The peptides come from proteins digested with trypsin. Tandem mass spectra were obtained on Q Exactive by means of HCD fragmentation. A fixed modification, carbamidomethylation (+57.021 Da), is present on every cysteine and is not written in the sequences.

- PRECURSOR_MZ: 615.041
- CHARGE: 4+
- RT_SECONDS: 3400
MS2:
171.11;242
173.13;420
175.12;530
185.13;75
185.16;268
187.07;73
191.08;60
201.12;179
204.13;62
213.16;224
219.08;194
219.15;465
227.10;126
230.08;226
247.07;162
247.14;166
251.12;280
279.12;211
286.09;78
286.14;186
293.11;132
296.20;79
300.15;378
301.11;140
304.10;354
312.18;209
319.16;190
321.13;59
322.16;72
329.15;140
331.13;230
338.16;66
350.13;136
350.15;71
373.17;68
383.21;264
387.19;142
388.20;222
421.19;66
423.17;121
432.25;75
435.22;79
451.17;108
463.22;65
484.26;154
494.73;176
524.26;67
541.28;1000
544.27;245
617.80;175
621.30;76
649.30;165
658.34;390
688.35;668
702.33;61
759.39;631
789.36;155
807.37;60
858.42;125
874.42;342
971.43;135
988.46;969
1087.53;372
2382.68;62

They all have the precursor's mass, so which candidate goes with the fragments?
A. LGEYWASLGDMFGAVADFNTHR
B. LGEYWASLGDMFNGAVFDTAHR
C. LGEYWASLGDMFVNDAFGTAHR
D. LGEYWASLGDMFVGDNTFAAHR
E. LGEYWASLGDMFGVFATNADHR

Which one? C, LGEYWASLGDMFVNDAFGTAHR. Ion matches (b and y): 11 for A, 12 for B, 18 for C, 13 for D and 10 for E.

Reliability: high, 99%
Ion assignments: b2 at 171.11, int. SL-CO at 173.13, y1 at 175.12, int. GE at 187.07, int. SL at 201.12, int. DM-CO at 219.08, int. FV-CO at 219.15, int. ND at 230.08, int. DM at 247.07, int. FV at 247.14, int. MF-CO at 251.12, int. MF at 279.12, int. LGD at 286.14, int. EY at 293.11, b3 at 300.15, int. NDA at 301.11, int. GDM at 304.10, y2 at 312.18, int. YW-CO at 322.16, int. VND at 329.15, int. GEY at 350.13, int. YW at 350.15, int. SLGD at 373.17, y3 at 383.21, int. YWA at 421.19, a4 at 435.22, int. GDMF at 451.17, b4 at 463.22, y4 at 484.26, y9^2 at 494.73, y5-NH3 at 524.26, y5 at 541.28, y10^2 at 544.27, y11^2 at 617.80, a5 at 621.30, b5 at 649.30, y6 at 688.35, b6-H2O at 702.33, y7 at 759.39, b7-H2O at 789.36, b7 at 807.37, y8 at 874.42, y9-NH3 at 971.43, y9 at 988.46, y10 at 1087.53